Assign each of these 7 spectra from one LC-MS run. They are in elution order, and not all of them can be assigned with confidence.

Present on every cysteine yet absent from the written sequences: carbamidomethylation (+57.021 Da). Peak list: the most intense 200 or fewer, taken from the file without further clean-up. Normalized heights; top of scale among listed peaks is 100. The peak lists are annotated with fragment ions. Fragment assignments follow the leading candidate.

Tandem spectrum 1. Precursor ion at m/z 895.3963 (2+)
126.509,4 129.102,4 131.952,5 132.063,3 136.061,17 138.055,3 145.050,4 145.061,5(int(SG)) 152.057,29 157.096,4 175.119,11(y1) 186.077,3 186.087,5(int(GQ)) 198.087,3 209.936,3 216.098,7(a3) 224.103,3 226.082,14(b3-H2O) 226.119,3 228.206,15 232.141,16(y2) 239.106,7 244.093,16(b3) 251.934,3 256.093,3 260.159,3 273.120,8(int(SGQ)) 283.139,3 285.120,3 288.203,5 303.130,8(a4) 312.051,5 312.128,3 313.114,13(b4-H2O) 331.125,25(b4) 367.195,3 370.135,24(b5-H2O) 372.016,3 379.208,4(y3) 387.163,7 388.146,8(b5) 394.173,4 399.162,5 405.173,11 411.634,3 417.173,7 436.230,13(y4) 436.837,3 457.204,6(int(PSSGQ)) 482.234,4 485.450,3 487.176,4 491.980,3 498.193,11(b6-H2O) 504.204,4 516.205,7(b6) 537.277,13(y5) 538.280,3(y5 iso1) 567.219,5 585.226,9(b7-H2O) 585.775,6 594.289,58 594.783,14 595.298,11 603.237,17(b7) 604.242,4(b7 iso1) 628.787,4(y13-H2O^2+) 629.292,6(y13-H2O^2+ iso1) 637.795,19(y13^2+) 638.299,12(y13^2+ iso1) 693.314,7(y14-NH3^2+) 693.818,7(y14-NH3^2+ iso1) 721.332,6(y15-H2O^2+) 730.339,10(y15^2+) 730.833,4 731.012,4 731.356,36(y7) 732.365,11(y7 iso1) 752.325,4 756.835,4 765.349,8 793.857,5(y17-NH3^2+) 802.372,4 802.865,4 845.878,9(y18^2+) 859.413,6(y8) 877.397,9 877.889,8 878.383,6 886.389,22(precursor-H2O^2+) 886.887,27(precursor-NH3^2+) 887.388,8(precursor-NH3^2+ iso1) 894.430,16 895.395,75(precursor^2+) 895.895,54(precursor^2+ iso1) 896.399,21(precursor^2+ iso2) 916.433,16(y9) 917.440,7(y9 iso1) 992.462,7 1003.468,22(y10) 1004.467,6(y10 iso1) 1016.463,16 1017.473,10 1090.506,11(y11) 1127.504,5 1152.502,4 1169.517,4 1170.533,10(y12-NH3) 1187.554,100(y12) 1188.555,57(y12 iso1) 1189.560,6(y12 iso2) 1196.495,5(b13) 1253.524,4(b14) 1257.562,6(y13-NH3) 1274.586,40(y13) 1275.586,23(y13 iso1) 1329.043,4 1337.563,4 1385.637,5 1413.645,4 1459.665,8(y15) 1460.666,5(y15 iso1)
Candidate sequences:
1. (ac)-GSGSGQSPSSGQHGTGFGR, high, 90%

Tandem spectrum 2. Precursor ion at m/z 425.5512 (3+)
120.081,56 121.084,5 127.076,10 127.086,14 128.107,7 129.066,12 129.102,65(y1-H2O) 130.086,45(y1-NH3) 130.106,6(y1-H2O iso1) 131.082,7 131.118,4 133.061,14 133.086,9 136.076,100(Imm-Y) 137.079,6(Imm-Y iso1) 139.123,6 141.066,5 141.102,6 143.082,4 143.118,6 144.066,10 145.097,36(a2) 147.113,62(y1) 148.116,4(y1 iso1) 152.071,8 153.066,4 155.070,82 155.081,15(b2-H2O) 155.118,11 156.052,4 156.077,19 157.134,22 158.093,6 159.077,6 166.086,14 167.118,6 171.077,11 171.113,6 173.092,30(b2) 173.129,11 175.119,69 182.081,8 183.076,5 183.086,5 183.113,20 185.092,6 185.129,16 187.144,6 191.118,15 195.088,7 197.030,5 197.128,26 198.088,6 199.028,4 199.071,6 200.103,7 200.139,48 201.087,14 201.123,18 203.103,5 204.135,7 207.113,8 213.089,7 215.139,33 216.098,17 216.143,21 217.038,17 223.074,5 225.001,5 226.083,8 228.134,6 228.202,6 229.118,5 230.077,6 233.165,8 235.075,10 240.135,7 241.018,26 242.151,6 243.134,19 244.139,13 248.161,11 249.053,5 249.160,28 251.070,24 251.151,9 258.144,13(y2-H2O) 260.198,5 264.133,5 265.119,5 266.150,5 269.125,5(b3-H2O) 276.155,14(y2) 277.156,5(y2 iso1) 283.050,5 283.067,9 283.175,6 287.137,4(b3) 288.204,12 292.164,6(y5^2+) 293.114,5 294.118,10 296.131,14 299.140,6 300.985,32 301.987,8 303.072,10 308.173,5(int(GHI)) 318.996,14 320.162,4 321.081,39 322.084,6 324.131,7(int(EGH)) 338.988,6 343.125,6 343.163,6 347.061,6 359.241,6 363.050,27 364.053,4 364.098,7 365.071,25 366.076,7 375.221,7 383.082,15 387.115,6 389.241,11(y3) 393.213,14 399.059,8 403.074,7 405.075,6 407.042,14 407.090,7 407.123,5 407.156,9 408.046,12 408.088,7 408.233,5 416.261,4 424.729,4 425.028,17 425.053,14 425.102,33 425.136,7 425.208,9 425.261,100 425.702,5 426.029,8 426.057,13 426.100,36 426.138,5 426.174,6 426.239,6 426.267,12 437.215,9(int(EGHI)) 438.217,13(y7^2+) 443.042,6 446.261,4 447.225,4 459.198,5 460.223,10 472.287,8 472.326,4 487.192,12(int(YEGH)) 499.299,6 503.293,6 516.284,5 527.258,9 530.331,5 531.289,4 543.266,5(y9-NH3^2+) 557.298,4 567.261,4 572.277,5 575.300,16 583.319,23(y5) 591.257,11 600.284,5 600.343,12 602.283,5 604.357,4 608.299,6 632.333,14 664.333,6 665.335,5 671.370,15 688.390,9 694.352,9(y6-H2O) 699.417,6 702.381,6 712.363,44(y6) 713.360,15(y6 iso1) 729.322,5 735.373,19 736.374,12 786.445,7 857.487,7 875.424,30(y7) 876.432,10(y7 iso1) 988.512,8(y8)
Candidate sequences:
1. ATNLYEGHIEK, very high, 99%

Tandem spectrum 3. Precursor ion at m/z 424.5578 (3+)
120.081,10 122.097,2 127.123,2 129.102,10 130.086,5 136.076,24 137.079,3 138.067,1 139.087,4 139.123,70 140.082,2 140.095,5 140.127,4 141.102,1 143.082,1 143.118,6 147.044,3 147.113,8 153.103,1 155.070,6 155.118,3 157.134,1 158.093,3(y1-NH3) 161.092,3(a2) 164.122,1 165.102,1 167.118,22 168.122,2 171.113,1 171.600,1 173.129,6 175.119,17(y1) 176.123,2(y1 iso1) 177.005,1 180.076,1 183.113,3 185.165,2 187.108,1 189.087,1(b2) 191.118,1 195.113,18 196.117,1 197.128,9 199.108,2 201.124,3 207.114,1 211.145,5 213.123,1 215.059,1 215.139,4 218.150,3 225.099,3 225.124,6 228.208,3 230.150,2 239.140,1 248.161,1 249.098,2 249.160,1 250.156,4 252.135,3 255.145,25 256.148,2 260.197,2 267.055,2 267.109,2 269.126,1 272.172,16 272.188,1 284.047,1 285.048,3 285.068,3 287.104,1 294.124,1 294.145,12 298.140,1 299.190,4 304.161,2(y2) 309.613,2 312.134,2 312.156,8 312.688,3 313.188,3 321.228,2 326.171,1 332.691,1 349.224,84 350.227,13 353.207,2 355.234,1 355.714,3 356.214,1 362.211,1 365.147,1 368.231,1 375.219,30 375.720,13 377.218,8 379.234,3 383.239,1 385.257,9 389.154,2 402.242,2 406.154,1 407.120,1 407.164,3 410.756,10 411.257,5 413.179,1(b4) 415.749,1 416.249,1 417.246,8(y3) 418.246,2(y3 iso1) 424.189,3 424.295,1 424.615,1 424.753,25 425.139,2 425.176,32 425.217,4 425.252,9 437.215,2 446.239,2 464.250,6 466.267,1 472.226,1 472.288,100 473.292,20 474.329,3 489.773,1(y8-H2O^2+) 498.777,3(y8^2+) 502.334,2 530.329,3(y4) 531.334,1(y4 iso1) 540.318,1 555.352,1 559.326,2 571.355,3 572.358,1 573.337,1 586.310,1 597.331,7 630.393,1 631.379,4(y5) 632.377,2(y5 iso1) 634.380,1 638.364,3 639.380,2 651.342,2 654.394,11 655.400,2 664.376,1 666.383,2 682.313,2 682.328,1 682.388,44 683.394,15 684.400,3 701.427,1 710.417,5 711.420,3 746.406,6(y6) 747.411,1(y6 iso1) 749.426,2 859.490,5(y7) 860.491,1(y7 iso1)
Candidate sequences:
1. TSSHLDTLLER, high, 90%

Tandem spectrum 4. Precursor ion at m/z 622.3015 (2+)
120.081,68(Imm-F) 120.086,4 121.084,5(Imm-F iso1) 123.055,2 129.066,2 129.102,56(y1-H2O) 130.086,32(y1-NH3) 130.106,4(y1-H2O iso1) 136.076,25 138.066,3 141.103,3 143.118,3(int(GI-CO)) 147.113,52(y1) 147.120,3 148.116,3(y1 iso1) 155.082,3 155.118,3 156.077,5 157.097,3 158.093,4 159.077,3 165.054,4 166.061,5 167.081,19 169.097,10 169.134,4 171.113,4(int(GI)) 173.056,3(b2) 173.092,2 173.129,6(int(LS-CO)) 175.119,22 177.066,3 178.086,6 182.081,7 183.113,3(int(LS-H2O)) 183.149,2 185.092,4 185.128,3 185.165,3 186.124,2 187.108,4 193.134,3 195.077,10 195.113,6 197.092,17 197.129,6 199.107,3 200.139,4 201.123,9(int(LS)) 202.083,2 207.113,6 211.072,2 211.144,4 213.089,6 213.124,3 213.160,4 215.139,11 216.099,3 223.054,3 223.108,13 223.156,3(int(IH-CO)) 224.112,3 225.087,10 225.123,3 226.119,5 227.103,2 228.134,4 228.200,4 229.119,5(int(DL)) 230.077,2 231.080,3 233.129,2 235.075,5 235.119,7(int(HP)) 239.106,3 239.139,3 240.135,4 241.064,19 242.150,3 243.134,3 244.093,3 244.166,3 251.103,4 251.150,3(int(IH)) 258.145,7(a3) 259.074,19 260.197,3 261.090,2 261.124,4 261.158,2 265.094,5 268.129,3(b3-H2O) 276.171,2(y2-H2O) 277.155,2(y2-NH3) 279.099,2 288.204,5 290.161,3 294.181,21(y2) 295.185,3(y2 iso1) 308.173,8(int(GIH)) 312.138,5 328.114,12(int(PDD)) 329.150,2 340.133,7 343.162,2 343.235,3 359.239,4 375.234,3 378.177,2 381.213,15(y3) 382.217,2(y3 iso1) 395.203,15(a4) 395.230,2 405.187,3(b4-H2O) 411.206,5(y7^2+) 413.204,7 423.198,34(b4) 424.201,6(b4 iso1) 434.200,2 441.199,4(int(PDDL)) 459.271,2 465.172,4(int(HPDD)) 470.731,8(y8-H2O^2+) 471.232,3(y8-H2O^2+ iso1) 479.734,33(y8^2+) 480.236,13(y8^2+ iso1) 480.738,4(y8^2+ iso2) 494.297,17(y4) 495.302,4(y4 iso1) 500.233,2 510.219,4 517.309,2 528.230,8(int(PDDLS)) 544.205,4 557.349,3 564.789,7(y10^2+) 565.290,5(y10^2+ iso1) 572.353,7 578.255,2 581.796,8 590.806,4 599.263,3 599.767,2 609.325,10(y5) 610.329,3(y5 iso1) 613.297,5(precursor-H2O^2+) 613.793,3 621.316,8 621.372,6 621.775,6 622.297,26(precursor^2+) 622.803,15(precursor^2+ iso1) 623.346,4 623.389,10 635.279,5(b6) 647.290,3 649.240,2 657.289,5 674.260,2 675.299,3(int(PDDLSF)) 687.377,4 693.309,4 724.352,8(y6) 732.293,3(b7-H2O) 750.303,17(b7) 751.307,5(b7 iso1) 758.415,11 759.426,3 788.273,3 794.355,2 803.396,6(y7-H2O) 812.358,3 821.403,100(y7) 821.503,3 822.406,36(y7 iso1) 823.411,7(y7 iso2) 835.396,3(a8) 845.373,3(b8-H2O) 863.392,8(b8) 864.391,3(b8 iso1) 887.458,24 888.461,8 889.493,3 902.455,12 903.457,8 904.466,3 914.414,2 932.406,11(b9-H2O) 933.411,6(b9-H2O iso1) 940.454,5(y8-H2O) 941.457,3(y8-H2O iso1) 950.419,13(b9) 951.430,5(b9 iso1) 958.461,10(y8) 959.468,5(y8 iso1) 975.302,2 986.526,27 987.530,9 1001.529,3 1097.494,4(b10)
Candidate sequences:
1. DGIHPDDLSFK, very high, 99%

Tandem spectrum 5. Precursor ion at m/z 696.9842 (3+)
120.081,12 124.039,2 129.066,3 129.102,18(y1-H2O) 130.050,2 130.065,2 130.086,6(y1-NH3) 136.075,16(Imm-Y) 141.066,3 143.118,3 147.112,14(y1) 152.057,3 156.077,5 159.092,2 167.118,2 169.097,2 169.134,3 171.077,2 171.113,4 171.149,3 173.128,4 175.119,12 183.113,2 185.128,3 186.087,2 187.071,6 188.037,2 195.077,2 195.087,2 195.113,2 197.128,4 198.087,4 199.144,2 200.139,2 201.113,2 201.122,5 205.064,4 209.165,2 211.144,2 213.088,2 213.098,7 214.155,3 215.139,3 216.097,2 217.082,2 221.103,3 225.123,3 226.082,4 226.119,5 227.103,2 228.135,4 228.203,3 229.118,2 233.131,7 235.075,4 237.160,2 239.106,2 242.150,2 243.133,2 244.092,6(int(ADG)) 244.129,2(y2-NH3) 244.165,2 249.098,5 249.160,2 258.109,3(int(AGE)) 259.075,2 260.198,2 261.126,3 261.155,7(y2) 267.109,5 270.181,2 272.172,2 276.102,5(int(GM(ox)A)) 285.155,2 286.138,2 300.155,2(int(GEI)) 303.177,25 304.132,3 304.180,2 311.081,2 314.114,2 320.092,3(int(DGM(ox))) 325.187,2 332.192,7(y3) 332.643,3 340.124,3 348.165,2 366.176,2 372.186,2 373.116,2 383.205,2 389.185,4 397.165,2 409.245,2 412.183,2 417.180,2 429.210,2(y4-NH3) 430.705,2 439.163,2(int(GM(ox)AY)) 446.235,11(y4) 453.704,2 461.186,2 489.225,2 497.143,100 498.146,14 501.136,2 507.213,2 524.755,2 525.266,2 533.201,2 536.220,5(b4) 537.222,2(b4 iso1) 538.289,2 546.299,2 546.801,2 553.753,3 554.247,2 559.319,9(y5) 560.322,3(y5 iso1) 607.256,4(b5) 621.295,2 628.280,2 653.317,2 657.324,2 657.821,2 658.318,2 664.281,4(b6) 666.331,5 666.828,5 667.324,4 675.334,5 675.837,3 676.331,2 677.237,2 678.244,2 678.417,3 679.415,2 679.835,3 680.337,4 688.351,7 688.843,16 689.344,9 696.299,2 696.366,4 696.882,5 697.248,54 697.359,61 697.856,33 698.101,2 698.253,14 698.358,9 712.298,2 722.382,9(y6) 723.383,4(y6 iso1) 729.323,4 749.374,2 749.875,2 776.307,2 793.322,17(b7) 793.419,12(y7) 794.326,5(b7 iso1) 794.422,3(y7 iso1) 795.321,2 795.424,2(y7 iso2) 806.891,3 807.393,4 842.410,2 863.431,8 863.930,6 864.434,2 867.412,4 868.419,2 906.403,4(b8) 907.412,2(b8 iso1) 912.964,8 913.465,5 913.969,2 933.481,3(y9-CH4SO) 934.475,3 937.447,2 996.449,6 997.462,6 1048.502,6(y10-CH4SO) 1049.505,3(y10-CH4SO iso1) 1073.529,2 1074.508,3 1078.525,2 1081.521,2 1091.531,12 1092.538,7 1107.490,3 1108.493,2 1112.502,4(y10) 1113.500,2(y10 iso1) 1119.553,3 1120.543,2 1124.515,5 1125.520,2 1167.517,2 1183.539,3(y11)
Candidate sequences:
1. MIQM(diox)AGEIADGM(ox)AYLNANK, low, 55%
2. M(diox)IQMAGEIADGM(ox)AYLNANK, very low, 30%

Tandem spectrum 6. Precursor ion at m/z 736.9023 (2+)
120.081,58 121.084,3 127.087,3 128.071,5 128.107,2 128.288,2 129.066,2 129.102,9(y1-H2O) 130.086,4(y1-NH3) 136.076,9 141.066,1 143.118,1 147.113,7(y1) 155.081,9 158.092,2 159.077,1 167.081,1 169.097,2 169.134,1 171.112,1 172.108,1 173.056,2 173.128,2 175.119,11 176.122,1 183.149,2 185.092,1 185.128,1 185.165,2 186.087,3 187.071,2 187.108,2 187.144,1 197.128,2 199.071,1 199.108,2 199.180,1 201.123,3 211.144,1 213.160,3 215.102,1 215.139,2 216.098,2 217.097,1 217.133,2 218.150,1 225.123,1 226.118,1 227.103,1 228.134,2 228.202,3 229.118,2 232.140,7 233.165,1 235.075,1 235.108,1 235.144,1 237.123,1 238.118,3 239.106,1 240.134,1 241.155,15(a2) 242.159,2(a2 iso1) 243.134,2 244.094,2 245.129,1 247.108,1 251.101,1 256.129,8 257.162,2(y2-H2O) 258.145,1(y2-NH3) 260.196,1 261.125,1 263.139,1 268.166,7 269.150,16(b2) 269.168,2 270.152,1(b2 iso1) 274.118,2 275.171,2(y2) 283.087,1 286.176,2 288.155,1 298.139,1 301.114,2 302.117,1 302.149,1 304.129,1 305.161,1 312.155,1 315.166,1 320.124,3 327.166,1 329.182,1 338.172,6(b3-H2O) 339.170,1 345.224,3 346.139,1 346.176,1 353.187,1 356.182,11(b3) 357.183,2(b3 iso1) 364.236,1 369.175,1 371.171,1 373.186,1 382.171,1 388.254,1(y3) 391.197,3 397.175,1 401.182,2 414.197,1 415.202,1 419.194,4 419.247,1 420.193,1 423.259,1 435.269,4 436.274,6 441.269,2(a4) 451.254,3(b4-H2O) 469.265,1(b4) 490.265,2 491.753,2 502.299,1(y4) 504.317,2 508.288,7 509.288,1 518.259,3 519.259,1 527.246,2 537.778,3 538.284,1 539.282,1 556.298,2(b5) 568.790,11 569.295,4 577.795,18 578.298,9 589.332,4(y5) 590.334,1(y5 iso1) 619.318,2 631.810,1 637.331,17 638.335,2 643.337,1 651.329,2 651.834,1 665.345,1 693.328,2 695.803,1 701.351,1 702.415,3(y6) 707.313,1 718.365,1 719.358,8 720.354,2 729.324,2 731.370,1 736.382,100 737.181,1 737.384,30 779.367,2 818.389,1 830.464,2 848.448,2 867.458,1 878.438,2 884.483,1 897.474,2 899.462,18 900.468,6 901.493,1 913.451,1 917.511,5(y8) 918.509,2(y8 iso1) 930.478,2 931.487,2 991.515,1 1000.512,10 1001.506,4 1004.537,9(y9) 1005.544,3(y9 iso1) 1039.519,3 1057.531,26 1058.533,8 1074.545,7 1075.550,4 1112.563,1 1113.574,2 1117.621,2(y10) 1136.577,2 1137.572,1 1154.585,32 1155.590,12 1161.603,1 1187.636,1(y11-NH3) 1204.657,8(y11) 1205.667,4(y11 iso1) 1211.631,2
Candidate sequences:
1. (+26)-IESLSSQLSNLQK, high, 85%

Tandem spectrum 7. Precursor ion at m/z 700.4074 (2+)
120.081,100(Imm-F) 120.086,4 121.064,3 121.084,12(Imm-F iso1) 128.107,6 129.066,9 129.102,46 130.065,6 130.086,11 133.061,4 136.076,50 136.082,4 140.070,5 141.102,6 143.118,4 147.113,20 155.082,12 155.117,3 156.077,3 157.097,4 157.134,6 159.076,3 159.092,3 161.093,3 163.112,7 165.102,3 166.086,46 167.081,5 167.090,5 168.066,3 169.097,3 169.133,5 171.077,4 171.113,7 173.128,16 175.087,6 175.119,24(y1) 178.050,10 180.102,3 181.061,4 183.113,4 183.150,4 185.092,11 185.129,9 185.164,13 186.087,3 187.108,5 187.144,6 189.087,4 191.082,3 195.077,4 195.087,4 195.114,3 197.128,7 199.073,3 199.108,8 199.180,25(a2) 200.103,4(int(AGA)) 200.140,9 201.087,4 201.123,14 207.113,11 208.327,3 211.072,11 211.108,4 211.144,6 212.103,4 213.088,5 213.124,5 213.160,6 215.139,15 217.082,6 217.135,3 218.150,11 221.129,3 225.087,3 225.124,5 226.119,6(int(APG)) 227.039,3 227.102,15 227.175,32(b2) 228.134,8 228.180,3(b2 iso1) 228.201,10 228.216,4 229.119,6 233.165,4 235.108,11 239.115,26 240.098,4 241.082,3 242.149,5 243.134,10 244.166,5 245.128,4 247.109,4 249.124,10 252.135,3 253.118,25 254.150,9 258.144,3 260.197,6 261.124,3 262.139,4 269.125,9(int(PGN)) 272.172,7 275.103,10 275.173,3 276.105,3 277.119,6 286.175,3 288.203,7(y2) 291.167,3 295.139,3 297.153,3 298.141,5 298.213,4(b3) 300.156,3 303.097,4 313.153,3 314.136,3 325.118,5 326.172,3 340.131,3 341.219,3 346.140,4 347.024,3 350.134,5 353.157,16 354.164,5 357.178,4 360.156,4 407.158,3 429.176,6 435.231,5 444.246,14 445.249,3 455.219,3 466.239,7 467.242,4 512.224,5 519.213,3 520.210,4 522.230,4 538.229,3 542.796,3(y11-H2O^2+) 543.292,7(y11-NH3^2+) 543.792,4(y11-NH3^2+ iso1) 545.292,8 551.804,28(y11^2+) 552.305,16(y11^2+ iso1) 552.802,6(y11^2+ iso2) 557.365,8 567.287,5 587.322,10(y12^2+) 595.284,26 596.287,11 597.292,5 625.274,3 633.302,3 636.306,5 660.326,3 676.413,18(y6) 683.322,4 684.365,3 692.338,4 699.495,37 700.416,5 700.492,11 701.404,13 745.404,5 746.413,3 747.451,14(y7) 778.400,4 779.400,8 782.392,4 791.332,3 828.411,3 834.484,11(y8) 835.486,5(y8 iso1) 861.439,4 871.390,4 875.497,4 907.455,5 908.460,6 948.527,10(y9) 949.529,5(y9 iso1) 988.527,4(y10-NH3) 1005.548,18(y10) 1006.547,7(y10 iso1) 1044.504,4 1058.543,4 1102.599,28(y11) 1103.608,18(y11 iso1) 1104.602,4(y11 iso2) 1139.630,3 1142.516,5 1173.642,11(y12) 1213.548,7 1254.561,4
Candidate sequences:
1. LLAPGNSAGAFLIR, very high, 99%

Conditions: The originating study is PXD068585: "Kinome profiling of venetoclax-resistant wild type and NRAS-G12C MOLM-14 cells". Species: Homo sapiens. Sample details: strain: MOLM-14; material: cells; genotype: NRAS G12C; extract: multiplexed kinase inhibitor bead enrichment. The peptides come from proteins digested with trypsin. Data were collected with HCD fragmentation on Q Exactive HF.